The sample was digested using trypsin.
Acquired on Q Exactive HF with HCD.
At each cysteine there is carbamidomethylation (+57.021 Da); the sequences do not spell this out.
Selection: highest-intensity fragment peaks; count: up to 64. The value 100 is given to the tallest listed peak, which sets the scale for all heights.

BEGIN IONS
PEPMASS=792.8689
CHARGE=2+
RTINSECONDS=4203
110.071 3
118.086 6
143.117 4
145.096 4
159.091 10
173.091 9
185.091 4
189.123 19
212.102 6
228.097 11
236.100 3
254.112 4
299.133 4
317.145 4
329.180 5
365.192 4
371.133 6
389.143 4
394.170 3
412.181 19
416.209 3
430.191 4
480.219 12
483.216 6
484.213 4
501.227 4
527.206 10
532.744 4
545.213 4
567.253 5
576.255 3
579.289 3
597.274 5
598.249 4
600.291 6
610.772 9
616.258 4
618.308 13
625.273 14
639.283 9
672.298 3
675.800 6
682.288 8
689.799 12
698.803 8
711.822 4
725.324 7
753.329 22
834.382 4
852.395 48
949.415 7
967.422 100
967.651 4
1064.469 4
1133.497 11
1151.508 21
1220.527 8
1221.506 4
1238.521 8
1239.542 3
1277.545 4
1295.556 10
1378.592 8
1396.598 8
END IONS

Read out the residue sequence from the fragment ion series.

Precursor record: m/z 792.8689 | charge 2+ | neutral mass 1583.723 Da.

y series (read from the C-terminus; start 19.018, water plus a proton):
y1 118.086: +99.068 = V
y2 189.123: +71.037 = A
y(n) 618.308: +429.185 = an unassigned stretch
Taking the last y ion from MH+ leaves 966.42 = an unassigned stretch

b ions, from the N-terminus, starting at a proton (1.007):
b(n) 389.143: +388.136 = an unassigned stretch
b(n) 625.273: +236.130 = a gap consistent with H + V
b(n) 682.288: +57.015 = G
b(n) 753.329: +71.041 = A
b(n) 852.395: +99.066 = V
b(n) 967.422: +115.027 = D
b(n) 1064.469: +97.047 = P
b(n) 1151.508: +87.039 = S
b(n) 1238.521: +87.013 = S
b(n) 1295.556: +57.035 = G
b(n) 1396.598: +101.042 = T
Step from the final b ion to the whole peptide (MH+ - H2O): 170.12 = a gap consistent with A + V, or G + L/I

Sequence with mass gaps: [388.136][236.130]GAVDPSSGTAV.

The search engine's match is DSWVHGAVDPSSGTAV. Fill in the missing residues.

The gap of 388.136 is DSW, calculated 388.138.
The gap of 236.130 is VH, calculated 236.127.
The whole peptide comes to 1583.722 Da, against 1583.723 measured.

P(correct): 0.99
Fragment matches: immonium H (110.071), y1 (118.086), internal-TA-28 (145.096), immonium W (159.091), internal-TA (173.091), internal-PS (185.091), y2 (189.123), internal-SGTA (317.145), y4-18 (329.180), internal-VHGA (365.192), b3-18 (371.133), b3 (389.143), y5-18 (416.209), internal-PSSGT (430.191), b9(2+) (484.213), internal-PSSGTA (501.227), b10(2+) (532.744), b11-18(2+) (567.253), b11(2+) (576.255), a5 (597.274), y7-18 (600.291), b12-18(2+) (610.772), y7 (618.308), b5 (625.273), b13-18(2+) (639.283), b6 (682.288), b14-18(2+) (689.799), b14(2+) (698.803), b15-18(2+) (725.324), b7 (753.329), b8-18 (834.382), b8 (852.395), b9-18 (949.415), b9 (967.422), b10 (1064.469), b11-18 (1133.497), b11 (1151.508), b12-18 (1220.527), b12 (1238.521), b13-18 (1277.545), b13 (1295.556), b14-18 (1378.592), b14 (1396.598)